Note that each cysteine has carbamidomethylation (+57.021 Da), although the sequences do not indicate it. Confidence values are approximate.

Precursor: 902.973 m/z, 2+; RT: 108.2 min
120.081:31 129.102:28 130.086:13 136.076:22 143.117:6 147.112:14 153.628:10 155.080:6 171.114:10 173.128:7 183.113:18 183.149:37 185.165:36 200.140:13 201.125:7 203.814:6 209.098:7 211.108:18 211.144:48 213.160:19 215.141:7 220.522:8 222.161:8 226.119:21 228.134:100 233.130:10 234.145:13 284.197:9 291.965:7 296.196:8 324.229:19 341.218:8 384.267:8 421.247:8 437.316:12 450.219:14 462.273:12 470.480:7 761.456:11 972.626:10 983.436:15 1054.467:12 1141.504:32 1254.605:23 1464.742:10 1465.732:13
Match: LNIPLISASMDTVTDSK - 99%
Share of listed intensity explained: 46%
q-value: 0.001
Precursor neutral mass: 1803.931 Da
Order not fixed by the main ion series: L1-N2, P4-L5, S9-V13, T14-D15
Labelled peaks: 147.112 y1 | 234.145 y2 | 450.219 y4 | 983.436 y9 | 1054.467 y10 | 1141.504 y11 | 1254.605 y12 | 1464.742 y14 | 228.134 b2 | 341.218 b3 | 129.102 y1-H2O | 130.086 y1-NH3 | 211.108 b2-NH3 | 421.247 b4-NH3 | 200.140 a2 | 324.229 internal IPL | 437.316 internal IPLI

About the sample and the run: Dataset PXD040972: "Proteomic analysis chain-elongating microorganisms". Sample details: organism: Clostridium kluyveri-dominated enrichment culture; material: cell pellet; medium: mineral medium. Proteins were proteolysed with trypsin. Instrument and fragmentation method: Q Exactive, HCD.